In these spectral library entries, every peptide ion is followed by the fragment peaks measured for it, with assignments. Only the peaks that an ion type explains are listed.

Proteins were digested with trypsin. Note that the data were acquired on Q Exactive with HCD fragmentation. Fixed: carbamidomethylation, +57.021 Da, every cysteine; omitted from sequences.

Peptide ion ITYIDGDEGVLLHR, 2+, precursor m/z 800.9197
136.07	100	imm(Y)
175.12	32	y(1)
187.14	15	a(2)
197.13	20	b(2)-H2O
215.14	15	b(2)
229.12	3	int. ID
237.12	21	int. TY-CO
249.16	26	int. YI-CO
265.12	12	int. TY
277.15	4	int. YI
295.15	4	y(2)-NH3
312.18	11	y(2)
360.19	28	b(3)-H2O
378.20	5	b(3)
392.18	4	int. YID
425.26	11	y(3)
538.34	9	y(4)
806.45	4	y(7)-NH3
823.47	26	y(7)
995.52	17	y(9)
1110.55	20	y(10)
1223.63	7	y(11)
Confidence in the match: 0.99

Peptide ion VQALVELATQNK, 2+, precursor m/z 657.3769
129.10	31	y(1)-H2O
147.11	23	y(1)
211.11	30	b(2)-NH3
228.13	100	b(2)
261.16	19	y(2)
284.20	35	int. ALV
299.17	66	b(3)
371.20	23	y(3)-H2O
490.26	21	y(4)
561.30	28	y(5)
674.38	17	y(6)
803.42	19	y(7)
902.49	16	y(8)
Confidence in the match: 0.99

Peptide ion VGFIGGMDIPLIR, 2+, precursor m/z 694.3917
120.08	100	imm(F)
129.10	3	a(2)
157.10	5	b(2)
171.11	3	int. IG
175.12	11	y(1)
177.10	3	int. GF-CO
183.15	2	int. IP-CO
205.10	4	int. GF
211.15	4	int. IP
228.14	2	int. IGG
233.17	14	int. FI-CO
261.16	2	int. FI
271.18	2	y(2)-NH3
288.20	2	y(2)
304.17	22	b(3)
318.18	2	int. GFI
324.23	3	int. IPL
361.12	3	int. GGMD
481.32	7	y(4)-NH3
498.34	18	y(4)
594.39	2	y(5)-NH3
611.43	30	y(5)
726.46	7	y(6)
857.50	2	y(7)
914.52	9	y(8)
971.54	38	y(9)
1084.62	5	y(10)
Confidence in the match: 0.99